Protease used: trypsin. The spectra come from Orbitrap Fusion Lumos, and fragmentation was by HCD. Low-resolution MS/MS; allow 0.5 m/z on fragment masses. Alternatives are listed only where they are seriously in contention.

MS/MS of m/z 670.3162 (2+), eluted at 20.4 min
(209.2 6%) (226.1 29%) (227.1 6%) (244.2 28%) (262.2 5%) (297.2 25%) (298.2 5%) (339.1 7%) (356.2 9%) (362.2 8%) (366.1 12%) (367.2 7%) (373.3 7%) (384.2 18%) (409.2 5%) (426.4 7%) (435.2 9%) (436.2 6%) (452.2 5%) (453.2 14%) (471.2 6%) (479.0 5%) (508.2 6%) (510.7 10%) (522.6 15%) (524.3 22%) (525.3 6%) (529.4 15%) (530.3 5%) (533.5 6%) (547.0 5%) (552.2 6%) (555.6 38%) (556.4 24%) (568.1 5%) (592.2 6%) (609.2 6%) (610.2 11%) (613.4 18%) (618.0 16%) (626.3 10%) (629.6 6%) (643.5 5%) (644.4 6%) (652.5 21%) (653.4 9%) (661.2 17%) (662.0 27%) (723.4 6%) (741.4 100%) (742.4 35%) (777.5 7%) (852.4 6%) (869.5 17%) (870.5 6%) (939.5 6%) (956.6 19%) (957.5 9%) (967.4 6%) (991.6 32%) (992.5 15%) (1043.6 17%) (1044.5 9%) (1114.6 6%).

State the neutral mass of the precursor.
Evaluating 2 × (m/z − 1.00728) gives 1338.618 Da.

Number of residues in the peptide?
Residues: 12.

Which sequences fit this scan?
1) (pyro)-QNASSQPDRPEK | 0.99

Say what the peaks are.
209.2 [b2-NH3], 226.1 [b2], 297.2 [b3], 356.2 [a4], 366.1 [b4-H2O], 373.3 [y3], 384.2 [b4], 435.2 [y7^2], 453.2 [b5-H2O], 471.2 [b5], 479.0 [y8^2], 522.6 [y9^2], 529.4 [y4], 530.3 [y4+i], 626.3 [y5-H2O], 644.4 [y5], 661.2 [prec-H2O^2], 723.4 [y6-H2O], 741.4 [y6], 742.4 [y6+i], 852.4 [y7-NH3], 869.5 [y7], 870.5 [y7+i], 956.6 [y8], 957.5 [y8+i], 967.4 [b9], 1043.6 [y9], 1044.5 [y9+i], 1114.6 [y10]

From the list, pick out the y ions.
y3, y4, y5, y6, y7, y8, y9 and y10.

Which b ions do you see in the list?
b2, b3, b4, b5 and b9.

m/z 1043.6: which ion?
The identity of the m/z 1043.6 peak is y9: the last 9 residues (SSQPDRPEK), charge 1+.

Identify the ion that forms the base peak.
m/z 741.4 is due to y6, that is, the last 6 residues (PDRPEK), charge 1+.